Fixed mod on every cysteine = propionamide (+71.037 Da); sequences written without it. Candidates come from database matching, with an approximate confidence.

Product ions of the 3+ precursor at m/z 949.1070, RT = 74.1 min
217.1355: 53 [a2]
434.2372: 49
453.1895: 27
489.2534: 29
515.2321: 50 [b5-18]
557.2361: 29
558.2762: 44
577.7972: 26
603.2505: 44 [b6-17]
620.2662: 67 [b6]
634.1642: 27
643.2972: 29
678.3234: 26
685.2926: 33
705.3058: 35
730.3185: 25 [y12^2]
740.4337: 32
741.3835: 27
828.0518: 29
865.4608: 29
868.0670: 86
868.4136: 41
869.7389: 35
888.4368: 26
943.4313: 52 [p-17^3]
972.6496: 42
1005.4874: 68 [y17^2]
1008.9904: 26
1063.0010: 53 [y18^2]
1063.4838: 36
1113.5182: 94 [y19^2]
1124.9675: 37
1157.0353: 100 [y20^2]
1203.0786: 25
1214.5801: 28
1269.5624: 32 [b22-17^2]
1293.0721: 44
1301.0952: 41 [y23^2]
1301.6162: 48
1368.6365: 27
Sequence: LMSSNSTDLPLNIECFM[Oxidation]NDKDVSGK
Posterior probability: 90%
Formula: C118H193N31O44S3
Theoretical neutral mass: 2844.2980 Da
Precursor mass error: +0.4 ppm
Explained intensity: 41%
Bond coverage: 6 of 24
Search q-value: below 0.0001
From protein: Heat shock protein 105 kDa (HSPH1, Q92598)
Position in protein: 276-300
Measured neutral mass: 2844.299 Da
Residues whose order the peaks leave open: L1-M2, S3-N5, L9-I13, E14-K25

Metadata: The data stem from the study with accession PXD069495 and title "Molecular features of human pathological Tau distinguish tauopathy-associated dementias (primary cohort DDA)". This sample is of Homo sapiens origin. The sample: material: cerebral cortex; clinical group: Alzheimer disease; extract: sarkosyl-insoluble fraction. Protease used: trypsin. The data come from timsTOF Pro.